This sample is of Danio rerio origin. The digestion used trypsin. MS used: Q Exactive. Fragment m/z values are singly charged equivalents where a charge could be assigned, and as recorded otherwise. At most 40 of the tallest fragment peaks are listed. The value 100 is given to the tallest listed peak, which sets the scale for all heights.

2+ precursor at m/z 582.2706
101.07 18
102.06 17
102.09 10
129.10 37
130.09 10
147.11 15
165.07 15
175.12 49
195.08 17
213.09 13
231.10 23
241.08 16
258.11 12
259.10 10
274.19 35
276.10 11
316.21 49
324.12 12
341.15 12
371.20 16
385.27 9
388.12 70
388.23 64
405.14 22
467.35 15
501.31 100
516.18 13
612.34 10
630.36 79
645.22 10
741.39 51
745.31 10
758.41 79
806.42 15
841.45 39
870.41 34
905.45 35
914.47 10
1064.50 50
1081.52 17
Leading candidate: EEM(ox)QELNVR (confident)
Formula: C46H78N14O19S | Calculated mass: 1162.5288 Da | Cleavages seen: 7 of 8 | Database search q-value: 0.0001 | Protein match: Vimentin isoform X1 (LOC572200, A0AC58I9Y7) | Protein positions: 61-69 | Species: Danio rerio | Neutral mass: 1162.527 Da
Identified fragments:
- y1+, 175.12
- y2+, 274.19
- y3+, 388.23
- y4+, 501.31
- y5+, 630.36
- y6+, 758.41
- y7+, 905.45
- y3-NH3+, 371.20
- y5-H2O+, 612.34
- y6-NH3+, 741.39
- y7-CH4SO+, 841.45
- b2-H2O+, 241.08
- b3-H2O+, 388.12
- b4-H2O+, 516.18
- b5-H2O+, 645.22
- a1+, 102.06
- a2+, 231.10
- internal QE, 258.11
- internal M(ox)Q, 276.10
- internal EM(ox)Q, 405.14
- Imm-Q, 101.07